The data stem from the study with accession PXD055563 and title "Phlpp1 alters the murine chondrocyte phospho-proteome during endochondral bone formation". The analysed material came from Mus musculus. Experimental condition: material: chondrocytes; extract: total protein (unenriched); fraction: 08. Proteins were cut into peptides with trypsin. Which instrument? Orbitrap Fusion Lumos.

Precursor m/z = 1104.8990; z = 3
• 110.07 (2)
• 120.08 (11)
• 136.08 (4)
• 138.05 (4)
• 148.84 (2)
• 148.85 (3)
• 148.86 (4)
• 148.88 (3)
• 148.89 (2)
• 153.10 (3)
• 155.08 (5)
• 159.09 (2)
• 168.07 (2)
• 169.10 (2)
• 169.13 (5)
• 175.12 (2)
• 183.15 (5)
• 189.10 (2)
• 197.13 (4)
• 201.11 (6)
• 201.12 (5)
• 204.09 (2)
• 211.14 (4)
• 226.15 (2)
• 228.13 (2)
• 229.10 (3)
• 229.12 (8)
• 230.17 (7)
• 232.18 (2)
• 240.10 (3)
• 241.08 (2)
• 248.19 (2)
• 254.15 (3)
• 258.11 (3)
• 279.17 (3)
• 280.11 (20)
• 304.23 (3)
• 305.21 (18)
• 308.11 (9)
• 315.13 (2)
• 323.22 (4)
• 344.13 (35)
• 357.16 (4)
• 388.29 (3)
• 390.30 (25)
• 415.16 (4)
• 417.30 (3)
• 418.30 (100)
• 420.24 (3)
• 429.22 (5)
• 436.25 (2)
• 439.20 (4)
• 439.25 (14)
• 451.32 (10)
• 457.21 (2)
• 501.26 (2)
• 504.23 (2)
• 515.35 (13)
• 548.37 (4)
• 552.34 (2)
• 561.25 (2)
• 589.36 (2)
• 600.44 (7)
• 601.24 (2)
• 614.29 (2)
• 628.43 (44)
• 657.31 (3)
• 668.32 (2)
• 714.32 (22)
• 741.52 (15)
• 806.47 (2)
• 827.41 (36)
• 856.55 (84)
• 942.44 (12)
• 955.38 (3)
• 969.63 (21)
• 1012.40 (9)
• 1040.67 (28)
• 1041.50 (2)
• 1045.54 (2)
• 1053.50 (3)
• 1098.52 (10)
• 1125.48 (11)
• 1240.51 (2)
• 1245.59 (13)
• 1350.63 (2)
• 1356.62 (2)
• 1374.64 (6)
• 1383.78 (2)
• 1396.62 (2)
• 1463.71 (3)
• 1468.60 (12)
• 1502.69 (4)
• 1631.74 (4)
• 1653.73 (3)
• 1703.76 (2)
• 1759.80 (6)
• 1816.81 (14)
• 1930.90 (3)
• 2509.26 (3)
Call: unknown